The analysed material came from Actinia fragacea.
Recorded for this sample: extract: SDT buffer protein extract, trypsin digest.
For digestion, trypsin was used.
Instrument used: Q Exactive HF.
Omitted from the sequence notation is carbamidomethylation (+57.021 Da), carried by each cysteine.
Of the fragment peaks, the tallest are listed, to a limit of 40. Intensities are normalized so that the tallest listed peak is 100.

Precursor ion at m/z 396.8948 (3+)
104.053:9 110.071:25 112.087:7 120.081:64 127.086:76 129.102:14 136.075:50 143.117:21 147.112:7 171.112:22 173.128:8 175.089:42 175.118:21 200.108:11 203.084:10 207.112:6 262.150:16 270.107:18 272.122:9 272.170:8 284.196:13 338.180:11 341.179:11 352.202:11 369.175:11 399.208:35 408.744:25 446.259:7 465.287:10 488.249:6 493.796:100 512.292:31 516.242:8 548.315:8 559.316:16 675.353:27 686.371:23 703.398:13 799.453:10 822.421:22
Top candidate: AMGLLGAFRPR (confidence 99%)
Modifications: none
Monoisotopic mass: 1187.6597 Da
Error: +2.4 ppm
Intensity explained: 50%
Bonds covered: 7 of 10
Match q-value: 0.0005
Measured neutral mass: 1187.663 Da
Annotation:
104.053 9 imm M
110.071 25 ?
112.087 7 imm R-NH3
120.081 64 imm F
127.086 76 ?
129.102 14 ?
136.075 50 ?
143.117 21 int. GL-CO
147.112 7 ?
171.112 22 int. GL
173.128 8 ?
175.089 42 a2
175.118 21 y1
200.108 11 ?
203.084 10 b2
207.112 6 ?
262.150 16 ?
270.107 18 ?
272.122 9 ?
272.170 8 y2
284.196 13 int. GLL
338.180 11 ?
341.179 11 ?
352.202 11 y6^2
369.175 11 ?
399.208 35 ?
408.744 25 y7^2
446.259 7 ?
465.287 10 y8^2
488.249 6 ?
493.796 100 y9^2
512.292 31 ?
516.242 8 ?
548.315 8 ?
559.316 16 y10^2
675.353 27 ?
686.371 23 y6-NH3
703.398 13 y6
799.453 10 y7-NH3
822.421 22 ?